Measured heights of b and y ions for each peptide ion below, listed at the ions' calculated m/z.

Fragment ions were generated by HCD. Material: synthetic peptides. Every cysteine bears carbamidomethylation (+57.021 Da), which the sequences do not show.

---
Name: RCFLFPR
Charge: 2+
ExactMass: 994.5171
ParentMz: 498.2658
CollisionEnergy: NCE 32
m_z: [175.119, 272.172, 317.139, 419.240, 420.215, 464.207, 532.324, 577.292, 679.393, 724.360, 821.413, 839.423]
abundance: [549, 230, 40, 130, 30, 100, 90, 450, 360, 999, 180, 669]
label: ["y(1)", "y(2)", "b(2)", "y(3)", "y(6)(2+)", "b(3)", "y(4)", "b(4)", "y(5)", "b(5)", "b(6)", "y(6)"]

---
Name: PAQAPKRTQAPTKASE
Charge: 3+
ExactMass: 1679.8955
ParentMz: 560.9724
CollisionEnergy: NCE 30
m_z: [148.060, 169.097, 235.092, 297.156, 368.193, 525.296, 624.346, 632.325, 657.362, 688.394, 692.881, 723.912, 756.910, 792.429, 1049.585]
abundance: [320, 460, 380, 490, 340, 130, 200, 150, 999, 430, 859, 310, 839, 490, 120]
label: ["y(1)", "b(2)", "y(2)", "b(3)", "b(4)", "b(10)(2+)", "b(12)(2+)", "y(6)", "y(12)(2+)", "b(13)(2+)", "y(13)(2+)", "b(14)(2+)", "y(14)(2+)", "y(15)(2+)", "b(10)"]

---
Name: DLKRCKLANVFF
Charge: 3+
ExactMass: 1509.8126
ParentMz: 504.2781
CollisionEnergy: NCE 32
m_z: [166.086, 229.118, 313.155, 401.224, 457.766, 493.284, 513.314, 550.306, 599.840, 673.374, 801.440, 914.524, 985.561]
abundance: [589, 20, 150, 30, 30, 70, 20, 260, 999, 240, 20, 20, 30]
label: ["y(1)", "b(2)", "y(2)", "b(6)(2+)", "b(7)(2+)", "b(8)(2+)", "b(4)", "b(9)(2+)", "b(10)(2+)", "b(11)(2+)", "b(6)", "b(7)", "b(8)"]

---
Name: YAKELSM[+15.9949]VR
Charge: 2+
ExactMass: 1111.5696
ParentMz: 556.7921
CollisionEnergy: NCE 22
m_z: [175.119, 235.108, 274.187, 363.203, 421.223, 439.742, 475.260, 492.245, 508.255, 605.329, 621.339, 692.361, 750.381, 839.397, 878.476, 938.465]
abundance: [50, 90, 30, 120, 30, 999, 230, 180, 190, 110, 310, 20, 420, 20, 110, 20]
label: ["y(1)", "b(2)", "y(2)", "b(3)", "y(3)", "y(7)(2+)", "y(8)(2+)", "b(4)", "y(4)", "b(5)", "y(5)", "b(6)", "y(6)", "b(7)", "y(7)", "b(8)"]

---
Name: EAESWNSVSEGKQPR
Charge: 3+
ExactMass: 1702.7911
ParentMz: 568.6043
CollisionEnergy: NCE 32
m_z: [175.119, 201.087, 272.172, 293.177, 330.130, 357.698, 400.230, 401.214, 450.749, 494.265, 528.325, 551.286, 585.347, 644.326, 687.842, 714.389, 752.363, 787.882, 801.421, 900.490, 987.522, 1101.565]
abundance: [30, 160, 230, 60, 30, 20, 170, 270, 170, 410, 40, 999, 280, 390, 529, 130, 190, 50, 609, 130, 140, 100]
label: ["y(1)", "b(2)", "y(2)", "y(5)(2+)", "b(3)", "y(6)(2+)", "y(3)", "y(7)(2+)", "y(8)(2+)", "y(9)(2+)", "y(4)", "y(10)(2+)", "y(5)", "y(11)(2+)", "y(12)(2+)", "y(6)", "y(13)(2+)", "y(14)(2+)", "y(7)", "y(8)", "y(9)", "y(10)"]